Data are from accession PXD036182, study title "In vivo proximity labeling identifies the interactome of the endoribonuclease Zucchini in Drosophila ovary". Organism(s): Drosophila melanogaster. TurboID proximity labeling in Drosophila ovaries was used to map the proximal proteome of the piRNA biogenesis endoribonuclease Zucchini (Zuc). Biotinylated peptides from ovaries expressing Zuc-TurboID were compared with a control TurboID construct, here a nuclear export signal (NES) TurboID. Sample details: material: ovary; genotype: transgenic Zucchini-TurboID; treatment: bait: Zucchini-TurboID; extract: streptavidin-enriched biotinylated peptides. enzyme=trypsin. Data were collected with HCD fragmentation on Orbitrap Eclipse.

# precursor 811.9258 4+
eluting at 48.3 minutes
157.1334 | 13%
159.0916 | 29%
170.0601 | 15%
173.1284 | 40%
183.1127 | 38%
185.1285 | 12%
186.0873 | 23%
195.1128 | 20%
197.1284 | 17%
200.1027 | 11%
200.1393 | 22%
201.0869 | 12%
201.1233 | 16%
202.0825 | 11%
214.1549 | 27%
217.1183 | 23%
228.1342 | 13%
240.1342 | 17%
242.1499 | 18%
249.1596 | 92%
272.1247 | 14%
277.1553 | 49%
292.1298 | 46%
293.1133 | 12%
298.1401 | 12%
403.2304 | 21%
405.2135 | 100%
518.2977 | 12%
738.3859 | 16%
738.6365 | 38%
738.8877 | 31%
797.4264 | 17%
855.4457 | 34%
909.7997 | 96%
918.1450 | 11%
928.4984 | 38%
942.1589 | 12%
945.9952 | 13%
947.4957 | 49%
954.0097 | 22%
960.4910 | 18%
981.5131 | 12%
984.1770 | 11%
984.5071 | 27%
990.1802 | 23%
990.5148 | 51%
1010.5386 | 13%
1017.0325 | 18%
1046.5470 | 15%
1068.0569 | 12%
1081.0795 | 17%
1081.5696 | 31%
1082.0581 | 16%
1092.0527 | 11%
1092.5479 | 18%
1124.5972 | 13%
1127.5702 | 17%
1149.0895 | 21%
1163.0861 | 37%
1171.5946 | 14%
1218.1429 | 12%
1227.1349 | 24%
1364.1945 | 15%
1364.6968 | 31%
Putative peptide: IYQIYEGTSQIQRLIISRNMYEAAKGQA
Confidence: 60%
Precursor neutral mass: 3243.674 Da
Explained peaks:
y2-H2O: 200.1027
y2-NH3: 201.0869
a2: 249.1596
internal EAA: 272.1247
b2: 277.1553
y4: 403.2304
b3: 405.2135
b4: 518.2977
y23^3: 855.4457
y24^3: 909.7997
y25^3: 947.4957
y26^3: 990.1802
y26^3+i: 990.5148
y22^2: 1218.1429
y24^2: 1364.1945
y24^2+i: 1364.6968